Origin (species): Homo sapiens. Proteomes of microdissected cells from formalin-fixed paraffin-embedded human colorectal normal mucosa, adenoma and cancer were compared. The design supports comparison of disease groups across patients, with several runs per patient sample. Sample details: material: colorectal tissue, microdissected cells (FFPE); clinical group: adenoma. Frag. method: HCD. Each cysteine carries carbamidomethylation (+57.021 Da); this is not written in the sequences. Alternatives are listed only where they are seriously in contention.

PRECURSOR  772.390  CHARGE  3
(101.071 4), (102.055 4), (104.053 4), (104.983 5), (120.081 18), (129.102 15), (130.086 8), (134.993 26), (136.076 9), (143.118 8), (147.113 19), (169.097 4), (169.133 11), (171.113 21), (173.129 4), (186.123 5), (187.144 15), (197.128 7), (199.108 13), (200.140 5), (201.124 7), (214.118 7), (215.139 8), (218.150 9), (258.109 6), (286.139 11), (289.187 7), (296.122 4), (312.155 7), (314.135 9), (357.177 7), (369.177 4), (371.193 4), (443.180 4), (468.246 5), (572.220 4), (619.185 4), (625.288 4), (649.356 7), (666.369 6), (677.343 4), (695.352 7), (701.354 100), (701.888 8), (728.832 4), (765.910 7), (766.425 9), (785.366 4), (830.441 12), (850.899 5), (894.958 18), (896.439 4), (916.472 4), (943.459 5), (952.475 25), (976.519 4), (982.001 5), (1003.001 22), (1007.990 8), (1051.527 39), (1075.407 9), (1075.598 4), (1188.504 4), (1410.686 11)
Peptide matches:
1. GGVPTDEEQATGLEREIMLAAK, 0.99
Elemental formula: C97H163N27O36S; Calculated mass: 2314.1475 Da; Bonds covered: 11 of 21; Species: Homo sapiens; Precursor neutral mass: 2314.148 Da
What each peak is: 101.07 = imm. Q | 102.06 = imm. E | 104.05 = imm. M | 129.10 = y1-H2O | 130.09 = y1-NH3 | 147.11 = y1 | 186.12 = a3 | 200.14 = y2-H2O | 201.12 = y2-NH3 | 214.12 = b3 | 218.15 = y2 | 289.19 = y3 | 296.12 = internal PTD-H2O | 314.14 = internal PTD | 443.18 = internal PTDE | 572.22 = internal PTDEE | 666.37 = y12^2 | 701.35 = y19^3 | 701.89 = y13^2 | 765.91 = y14^2 | 830.44 = y15^2 | 894.96 = y16^2 | 943.46 = y17-H2O^2 | 952.48 = y17^2 | 1003.00 = y18^2 | 1051.53 = y19^2